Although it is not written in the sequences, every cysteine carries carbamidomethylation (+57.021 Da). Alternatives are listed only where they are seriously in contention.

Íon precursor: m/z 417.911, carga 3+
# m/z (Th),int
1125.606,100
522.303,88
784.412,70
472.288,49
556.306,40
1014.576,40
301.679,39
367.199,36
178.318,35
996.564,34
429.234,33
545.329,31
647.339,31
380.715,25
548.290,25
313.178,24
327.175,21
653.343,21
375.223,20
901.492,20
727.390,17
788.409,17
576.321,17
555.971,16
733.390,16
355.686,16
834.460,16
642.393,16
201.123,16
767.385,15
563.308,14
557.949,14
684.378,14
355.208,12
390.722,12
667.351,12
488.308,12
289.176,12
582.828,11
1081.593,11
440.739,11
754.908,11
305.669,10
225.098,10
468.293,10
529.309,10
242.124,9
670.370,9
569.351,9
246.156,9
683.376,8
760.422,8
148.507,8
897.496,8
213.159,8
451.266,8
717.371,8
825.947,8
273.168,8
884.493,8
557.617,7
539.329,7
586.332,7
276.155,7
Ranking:
#1 RPDIQGLSLPR - highly likely
Chemical formula: C54H94N18O16
Monoisotopic mass: 1250.7095 Da
Bonds covered: 4 of 10
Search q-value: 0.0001
Measured neutral mass: 1250.711 Da
Stretches of unproven order: R1-Q5, L9-R11
Assigned peaks:
y_4	472.288
c_9-H	996.564
y_6	642.393
c_6	684.378
b_7++	390.722
b_6	667.351
b_5++	305.669
z_5	569.351
c_8	884.493
Probably co-isolated: SHLLAMGGLVEK, 3+, precursor 418.90. Ions: b_2 225.098, y_2 276.155, y_3 375.223, b_4 451.266, y_4 488.308, b_5 522.303, y_5 545.329, b_6 653.343, y_7 733.390, b_8 767.385

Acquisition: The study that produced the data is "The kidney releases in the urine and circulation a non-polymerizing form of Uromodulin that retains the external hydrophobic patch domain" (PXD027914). Sample conditions: organism: Homo sapiens; method: Orbitrap Fusion Lumos, trypsin digest, EThcD. Enzymatic digestion was performed using trypsin. Fragmentation method: EThcD.